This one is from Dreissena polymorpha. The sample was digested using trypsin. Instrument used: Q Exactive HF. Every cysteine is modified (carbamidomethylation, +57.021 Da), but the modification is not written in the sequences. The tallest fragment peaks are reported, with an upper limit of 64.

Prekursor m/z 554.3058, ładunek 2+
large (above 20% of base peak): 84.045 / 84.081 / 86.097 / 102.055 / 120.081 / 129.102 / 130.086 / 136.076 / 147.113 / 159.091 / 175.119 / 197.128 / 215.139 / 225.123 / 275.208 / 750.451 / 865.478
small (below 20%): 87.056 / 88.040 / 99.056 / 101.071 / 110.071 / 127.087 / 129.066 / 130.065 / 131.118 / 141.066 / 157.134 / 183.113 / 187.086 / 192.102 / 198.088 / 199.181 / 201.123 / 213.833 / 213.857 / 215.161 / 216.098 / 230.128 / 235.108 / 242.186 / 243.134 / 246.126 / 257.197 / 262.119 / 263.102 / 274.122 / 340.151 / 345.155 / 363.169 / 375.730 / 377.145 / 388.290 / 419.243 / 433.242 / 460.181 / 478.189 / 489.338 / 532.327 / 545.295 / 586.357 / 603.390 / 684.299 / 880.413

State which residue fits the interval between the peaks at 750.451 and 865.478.
The match is aspartate (D): gap 115.027, residue mass 115.027.

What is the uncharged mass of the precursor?
1106.597 Da, obtained as 2 × (m/z − 1.00728).

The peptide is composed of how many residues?
Peptide length = 9 residues.

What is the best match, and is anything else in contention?
ELDFNTLKK
Confidence in the match: secure

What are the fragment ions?
m/z 86.097: L/I immonium
m/z 129.102: y1-H2O
m/z 215.139: a2
m/z 120.081: F immonium
m/z 84.081: K-NH3 immonium
m/z 147.113: y1
m/z 865.478: y7
m/z 225.123: b2-H2O
m/z 102.055: a1
m/z 275.208: y2
m/z 130.086: y1-NH3
m/z 84.045: E-H2O immonium
m/z 750.451: y6
m/z 235.108: int DF-CO
m/z 489.338: y4
m/z 340.151: b3-H2O
m/z 88.040: D immonium
m/z 478.189: int DFNT
m/z 216.098: int NT
m/z 242.186: int LK
m/z 198.088: int NT-H2O
m/z 257.197: y2-H2O
m/z 87.056: N immonium
m/z 433.242: y7^2+
m/z 388.290: y3
m/z 545.295: precursor-H2O^2+
m/z 243.134: b2
m/z 262.119: int FN
m/z 586.357: y5-NH3
m/z 345.155: int FNT-H2O
m/z 377.145: int DFN
m/z 375.730: y6^2+
m/z 363.169: int FNT
m/z 263.102: int DF